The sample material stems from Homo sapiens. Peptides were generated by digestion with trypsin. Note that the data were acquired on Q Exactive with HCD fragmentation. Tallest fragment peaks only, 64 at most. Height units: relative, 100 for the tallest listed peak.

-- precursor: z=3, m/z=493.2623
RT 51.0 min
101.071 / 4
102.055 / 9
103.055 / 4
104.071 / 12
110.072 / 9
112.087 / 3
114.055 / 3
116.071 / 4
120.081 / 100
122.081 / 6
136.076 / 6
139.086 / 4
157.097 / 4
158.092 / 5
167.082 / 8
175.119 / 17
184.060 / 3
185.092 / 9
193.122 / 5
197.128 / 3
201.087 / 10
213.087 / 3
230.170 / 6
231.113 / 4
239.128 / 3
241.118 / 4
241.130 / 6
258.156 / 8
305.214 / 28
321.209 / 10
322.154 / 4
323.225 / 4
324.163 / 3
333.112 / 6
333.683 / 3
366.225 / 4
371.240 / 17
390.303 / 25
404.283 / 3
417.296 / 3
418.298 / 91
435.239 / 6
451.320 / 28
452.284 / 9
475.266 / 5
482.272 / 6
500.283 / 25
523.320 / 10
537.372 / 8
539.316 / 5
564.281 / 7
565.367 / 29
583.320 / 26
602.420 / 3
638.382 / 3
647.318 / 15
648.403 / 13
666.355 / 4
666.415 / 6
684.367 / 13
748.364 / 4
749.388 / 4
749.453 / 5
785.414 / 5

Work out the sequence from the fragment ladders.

The precursor at m/z 493.2623 with charge 3+ has a neutral mass of 1476.765 Da.

y series, C-terminal end first, starting from the mass of water plus a proton (19.018):
y1 175.119: +156.101 = R
y2 322.154: +147.035 = M(+15.99)
y3 435.239: +113.085 = L/I
y4 564.281: +129.042 = E
MH+ minus the last y ion: 913.49 = a gap, not read here

From the N-terminus, the b series, with one proton (1.007) as its origin:
b1 418.298: +417.291 = L/I with the terminal +304.21
b2 565.367: +147.069 = F
b3 666.415: +101.048 = T

Joining the ladders at b 666.415 and y 564.281: 248.08 = perhaps M(+15.99) + T (order unknown)

Result: [+304.2071]-LFT<248.08>ELM[+15.9949]R, incomplete where a mass is shown. Each L may be isoleucine.

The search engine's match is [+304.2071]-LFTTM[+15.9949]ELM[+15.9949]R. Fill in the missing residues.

248.08 = TM[+15.9949] (calculated 248.083)
The whole peptide comes to 1476.764 Da, against 1476.765 measured.

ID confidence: very strong, 99%
Interpreted peaks: 102.055 imm(E), 112.087 imm(R-17), 120.081 imm(F), 158.092 y1-17, 175.119 y1, 258.156 y2-64, 305.214 tag ion, 322.154 y2, 371.240 y3-64, 390.303 a1, 418.298 b1, 435.239 y3, 500.283 y4-64, 537.372 a2, 564.281 y4, 565.367 b2, 647.318 y5-64, 648.403 b3-18, 666.415 b3, 748.364 y6-64, 749.453 b4-18